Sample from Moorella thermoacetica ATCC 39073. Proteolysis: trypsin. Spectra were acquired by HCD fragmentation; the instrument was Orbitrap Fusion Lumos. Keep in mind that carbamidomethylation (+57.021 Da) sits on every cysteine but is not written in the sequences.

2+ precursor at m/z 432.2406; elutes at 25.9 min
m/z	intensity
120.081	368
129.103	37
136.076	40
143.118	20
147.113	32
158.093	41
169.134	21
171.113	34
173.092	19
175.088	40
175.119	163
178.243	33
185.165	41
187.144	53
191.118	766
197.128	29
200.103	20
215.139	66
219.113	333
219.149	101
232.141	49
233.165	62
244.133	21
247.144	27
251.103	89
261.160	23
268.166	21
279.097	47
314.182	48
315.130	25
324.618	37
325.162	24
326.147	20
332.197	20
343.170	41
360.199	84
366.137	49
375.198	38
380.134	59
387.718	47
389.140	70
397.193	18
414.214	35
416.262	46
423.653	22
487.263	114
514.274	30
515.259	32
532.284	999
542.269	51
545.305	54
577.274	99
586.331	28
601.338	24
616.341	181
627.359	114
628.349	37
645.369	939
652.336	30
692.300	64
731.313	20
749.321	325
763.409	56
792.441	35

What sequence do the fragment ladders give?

Since the precursor at m/z 432.2406 has charge 2+, its neutral mass is 862.467 Da.

y ladder as read from the C-terminus, with water plus a proton (19.018) as the base:
y1 175.119: +156.101 = R
y2 232.141: +57.022 = G
y3 360.199: +128.058 = Q
y5 532.284: +172.085 = a gap that could be A + T
y6 645.369: +113.085 = L/I
y7 792.441: +147.072 = F
Last y ion to MH+: 71.03 = A

The b-ion series, read from the N-terminus, with a start of 1.007 (one proton):
b2 219.113: +218.106 = a gap that could be A + F
b3 332.197: +113.084 = L/I

Partial sequence: AFL<172.085>QGR. I and L are not distinguished.

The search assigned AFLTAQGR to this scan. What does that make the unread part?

172.085 Da is TA, whose residues add up to 172.085.
The whole peptide comes to 862.466 Da, against 862.467 measured.

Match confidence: near certain, 99%
Fragment matches: 120.081 is immonium F, 158.093 is y1-NH3, 173.092 is internal-TA, 175.119 is y1, 187.144 is internal-LT-CO, 191.118 is a2, 197.128 is internal-LT-H2O, 200.103 is internal-AQ, 215.139 is internal-LT, 219.113 is b2, 232.141 is y2, 233.165 is internal-FL-CO, 261.160 is internal-FL, 332.197 is b3, 343.170 is y3-NH3, 360.199 is y3, 387.718 is y7-H2O++, 414.214 is y4-NH3, 514.274 is y5-H2O, 515.259 is y5-NH3, 532.284 is y5, 627.359 is y6-H2O, 645.369 is y6, 792.441 is y7
Probably mixed in: VFAEAVAR, charge 2, m/z 431.74; its peaks: 247.144 is b2, 416.262 is y4, 545.305 is y5, 616.341 is y6, 763.409 is y7